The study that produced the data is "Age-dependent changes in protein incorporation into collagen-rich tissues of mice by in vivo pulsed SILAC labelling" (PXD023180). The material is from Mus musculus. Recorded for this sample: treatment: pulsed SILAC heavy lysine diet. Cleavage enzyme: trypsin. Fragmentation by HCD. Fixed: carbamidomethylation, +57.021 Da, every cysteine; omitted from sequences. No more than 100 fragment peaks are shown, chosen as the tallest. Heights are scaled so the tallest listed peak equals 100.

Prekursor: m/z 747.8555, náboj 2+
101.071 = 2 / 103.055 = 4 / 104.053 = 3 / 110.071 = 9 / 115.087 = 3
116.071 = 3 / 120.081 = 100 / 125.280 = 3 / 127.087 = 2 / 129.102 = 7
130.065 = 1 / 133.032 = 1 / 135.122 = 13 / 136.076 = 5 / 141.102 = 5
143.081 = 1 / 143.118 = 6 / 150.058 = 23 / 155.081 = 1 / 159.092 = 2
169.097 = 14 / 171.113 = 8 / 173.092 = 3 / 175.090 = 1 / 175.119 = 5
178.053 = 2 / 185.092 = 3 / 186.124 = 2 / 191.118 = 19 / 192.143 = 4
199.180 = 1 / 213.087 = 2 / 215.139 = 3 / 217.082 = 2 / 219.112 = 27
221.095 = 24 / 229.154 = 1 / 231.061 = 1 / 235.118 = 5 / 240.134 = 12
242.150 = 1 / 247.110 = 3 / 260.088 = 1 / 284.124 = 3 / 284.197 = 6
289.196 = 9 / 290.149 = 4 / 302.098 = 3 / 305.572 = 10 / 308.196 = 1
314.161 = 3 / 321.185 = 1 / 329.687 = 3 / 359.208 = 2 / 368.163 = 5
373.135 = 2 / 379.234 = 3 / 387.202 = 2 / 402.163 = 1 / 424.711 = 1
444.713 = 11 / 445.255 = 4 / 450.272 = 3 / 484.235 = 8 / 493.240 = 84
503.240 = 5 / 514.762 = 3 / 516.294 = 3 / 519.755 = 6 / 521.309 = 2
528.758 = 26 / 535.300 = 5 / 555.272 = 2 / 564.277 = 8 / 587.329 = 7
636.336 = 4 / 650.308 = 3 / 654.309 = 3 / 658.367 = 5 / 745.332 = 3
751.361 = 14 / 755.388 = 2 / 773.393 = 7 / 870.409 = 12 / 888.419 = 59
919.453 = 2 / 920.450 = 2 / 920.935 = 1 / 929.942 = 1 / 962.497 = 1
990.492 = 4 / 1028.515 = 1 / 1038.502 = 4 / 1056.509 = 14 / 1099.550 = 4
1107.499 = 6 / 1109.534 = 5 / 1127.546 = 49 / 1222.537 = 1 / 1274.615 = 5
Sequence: HPPLAAADDPAAFAM
Reliability: 0.99
Other contenders: none in contention
Formula: C67H99N17O20S
Error: -0.6 ppm
Share of listed intensity explained: 78%
Protein: Cartilage intermediate layer protein 2 (Cilp2, D3Z7H8)
Location: 1040-1054
Taxon: Mus musculus
Measured neutral mass: 1493.696 Da
Termini: one end was not made by the enzyme
Order taken from the database: H1-P2, P3-L4
Matched peaks:
104.053	imm(M)
110.071	imm(H)
115.087	int(AA-CO)
120.081	imm(F)
141.102	int(PA-CO)
143.081	int(AA)
150.058	y_1
169.097	int(PA)
185.092	int(DP-CO)
191.118	int(AF-CO)
213.087	int(DP)
219.112	int(AF)
221.095	y_2
231.061	int(DD)
235.118	b_2
240.134	int(PAA)
284.124	int(DPA)
290.149	int(AAF)
302.098	int(ADD)
308.196	int(PPL)
314.161	b_3-H2O
329.687	b_7^2+
368.163	y_3
373.135	int(AADD)
379.234	int(PPLA)
387.202	b_8^2+
444.713	b_9^2+
445.255	b_4
450.272	int(PPLAA)
484.235	b_10-H2O^2+
493.240	b_10^2+
516.294	b_5
519.755	b_11-H2O^2+
521.309	int(PPLAAA)
528.758	b_11^2+
555.272	b_12-H2O^2+
564.277	b_12^2+
587.329	b_6
658.367	b_7
755.388	b_8-H2O
773.393	b_8
870.409	b_9-H2O
888.419	b_9
1028.515	a_11
1038.502	b_11-H2O
1056.509	b_11
1099.550	a_12
1109.534	b_12-H2O
1127.546	b_12
1274.615	b_13